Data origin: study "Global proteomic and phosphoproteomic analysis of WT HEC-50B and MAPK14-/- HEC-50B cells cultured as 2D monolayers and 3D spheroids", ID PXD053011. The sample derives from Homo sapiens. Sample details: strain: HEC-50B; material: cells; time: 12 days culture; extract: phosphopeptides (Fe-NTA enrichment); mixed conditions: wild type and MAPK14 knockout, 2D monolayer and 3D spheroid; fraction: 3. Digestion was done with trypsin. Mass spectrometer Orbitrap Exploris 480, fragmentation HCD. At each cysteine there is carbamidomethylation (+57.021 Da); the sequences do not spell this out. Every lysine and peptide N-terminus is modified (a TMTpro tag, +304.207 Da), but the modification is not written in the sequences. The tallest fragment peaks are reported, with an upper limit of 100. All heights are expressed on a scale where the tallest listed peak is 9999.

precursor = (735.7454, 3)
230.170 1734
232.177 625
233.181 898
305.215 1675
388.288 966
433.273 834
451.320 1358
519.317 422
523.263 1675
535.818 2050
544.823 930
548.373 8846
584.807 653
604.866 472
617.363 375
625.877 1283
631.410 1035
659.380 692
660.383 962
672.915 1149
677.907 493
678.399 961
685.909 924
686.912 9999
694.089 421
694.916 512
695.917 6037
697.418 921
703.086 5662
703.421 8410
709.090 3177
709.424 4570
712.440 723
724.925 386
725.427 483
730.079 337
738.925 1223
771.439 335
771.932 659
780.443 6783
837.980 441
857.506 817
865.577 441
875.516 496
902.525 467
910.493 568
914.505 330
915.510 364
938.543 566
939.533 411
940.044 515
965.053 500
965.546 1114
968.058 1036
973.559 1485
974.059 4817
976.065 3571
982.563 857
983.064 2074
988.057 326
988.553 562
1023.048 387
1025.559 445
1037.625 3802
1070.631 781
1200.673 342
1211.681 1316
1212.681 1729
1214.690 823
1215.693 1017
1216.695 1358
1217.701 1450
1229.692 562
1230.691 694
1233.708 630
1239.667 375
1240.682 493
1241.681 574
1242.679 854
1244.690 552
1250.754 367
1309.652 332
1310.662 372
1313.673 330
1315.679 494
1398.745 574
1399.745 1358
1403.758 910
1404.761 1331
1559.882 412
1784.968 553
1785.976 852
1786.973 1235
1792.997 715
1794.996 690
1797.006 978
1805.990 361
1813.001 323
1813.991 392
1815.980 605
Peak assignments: 305.215 = whole tag, 433.273 = b1, 451.320 = y1, 519.317 = b4++, 535.818 = y7-H3PO4++, 548.373 = y2, 584.807 = y7++, 617.363 = b6-NH3++, 625.877 = b6++, 631.410 = y3-H3PO4, 703.086 = prec-H3PO4+++, 703.421 = prec-H3PO4+++ iso1, 738.925 = b8++, 780.443 = b9-H3PO4++, 857.506 = y5-H3PO4, 865.577 = b2, 1037.625 = b4, 1070.631 = y7-H3PO4, 1242.679 = y9-H3PO4, 1250.754 = b6, 1559.882 = b9-H3PO4
Candidate: QKGDGRPET(+79.97)PK (prob. 0.99)
Mods: phosphorylation on T9
Calculated monoisotopic mass: 2204.2136 Da
Mass error: +0.3 ppm
Cleavages seen: 7 of 10
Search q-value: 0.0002
Protein match: Nipped-B-like protein (NIPBL, Q6KC79)
Location: 727-737
Taxon: Homo sapiens
Precursor neutral mass: 2204.214 Da
Order not fixed by the main ion series: G3-D4, G5-R6, P7-E8